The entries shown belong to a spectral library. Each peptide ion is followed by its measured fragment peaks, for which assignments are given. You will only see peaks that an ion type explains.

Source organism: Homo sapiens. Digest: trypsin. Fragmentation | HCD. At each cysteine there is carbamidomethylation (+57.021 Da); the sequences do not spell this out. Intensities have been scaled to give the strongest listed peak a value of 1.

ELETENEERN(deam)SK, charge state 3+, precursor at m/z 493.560
877.4054 = 0.188 (y7)
763.3605 = 0.120 (y6)
675.3099 = 0.089 (y11^2)
618.7728 = 0.640 (y10^2)
609.7660 = 0.835 (y10-18^2)
554.2507 = 0.992 (y9^2)
545.2430 = 0.145 (y9-18^2)
505.2736 = 0.055 (y4)
503.7263 = 0.325 (y8^2)
495.2171 = 0.170 (y8-17^2)
439.2065 = 0.328 (y7^2)
317.6613 = 0.093 (y5^2)
243.1333 = 0.122 (b2)
234.1455 = 1.000 (y2)
231.0979 = 0.410 (internal ET)
225.1243 = 0.416 (b2-18)
216.1352 = 0.124 (y2-18)
215.1396 = 0.548 (a2)
213.0873 = 0.349 (internal ET-18)
203.1033 = 0.484 (internal ET-28)
147.1132 = 0.450 (y1)
130.0868 = 0.243 (y1-17)
129.1028 = 0.452 (y1-18)
102.0556 = 0.697 (a1)
Confidence in the match: 99%

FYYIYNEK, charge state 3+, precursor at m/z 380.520
553.2629 = 0.076 (y4)
536.2372 = 0.019 (y4-17)
474.2036 = 0.110 (b3)
390.1993 = 0.138 (y3)
373.1718 = 0.048 (y3-17)
311.1399 = 0.318 (b2)
283.1448 = 0.206 (a2)
278.1137 = 0.030 (internal YN)
276.1563 = 0.070 (y2)
258.1456 = 0.082 (y2-18)
244.0936 = 0.029 (internal NE)
216.0979 = 0.026 (internal NE-28)
147.1136 = 0.122 (y1)
136.0762 = 1.000 (imm(Y))
130.0869 = 0.078 (y1-17)
129.1027 = 0.096 (y1-18)
120.0813 = 0.165 (imm(F))
102.0557 = 0.029 (imm(E))
Confidence in the match: 99%